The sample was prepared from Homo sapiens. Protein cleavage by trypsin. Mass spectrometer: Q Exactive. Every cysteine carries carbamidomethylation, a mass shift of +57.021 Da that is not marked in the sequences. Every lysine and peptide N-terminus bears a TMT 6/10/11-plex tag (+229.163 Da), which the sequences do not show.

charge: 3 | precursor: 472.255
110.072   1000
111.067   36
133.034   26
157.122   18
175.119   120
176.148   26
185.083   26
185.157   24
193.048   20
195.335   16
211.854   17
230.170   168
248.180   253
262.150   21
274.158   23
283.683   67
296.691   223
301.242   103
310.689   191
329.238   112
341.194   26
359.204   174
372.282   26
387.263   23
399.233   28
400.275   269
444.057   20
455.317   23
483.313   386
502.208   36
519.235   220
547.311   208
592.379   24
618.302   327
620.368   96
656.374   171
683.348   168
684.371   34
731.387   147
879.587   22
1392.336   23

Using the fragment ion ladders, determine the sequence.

The precursor ion (m/z 472.255, charge 3+) has a neutral mass of 1413.743 Da.

y ions read from the C-terminal end; the starting point is water plus a proton (19.018):
y1 175.119: +156.101 = R
y2 262.150: +87.031 = S
y3 359.204: +97.054 = P
y4 519.235: +160.031 = C(+57.02)
y5 618.302: +99.067 = V
y6 731.387: +113.085 = L/I
From the last y ion to the intact peptide (MH+): 683.36 = a stretch of undetermined residues

b ions, from the N-terminus, starting at a proton (1.007):
b1 329.238: +328.231 = V with the terminal +229.16
b2 400.275: +71.037 = A
b3 547.311: +147.036 = M(+15.99)
b4 684.371: +137.060 = H

VAM(ox)HLVCPSR matches; calculated mass 1413.742 Da. These steps cannot tell L from I.

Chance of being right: 0.99
Assigned peaks:
110.072  H immonium
175.119  y(1)
230.170  intact tag
262.150  y(2)
301.242  a(1)
329.238  b(1)
341.194  y(3)-H2O
359.204  y(3)
372.282  a(2)
399.233  b(5)^2+
400.275  b(2)
483.313  b(3)-CH4SO
502.208  y(4)-NH3
519.235  y(4)
547.311  b(3)
618.302  y(5)
620.368  b(4)-CH4SO
656.374  a(4)
684.371  b(4)
731.387  y(6)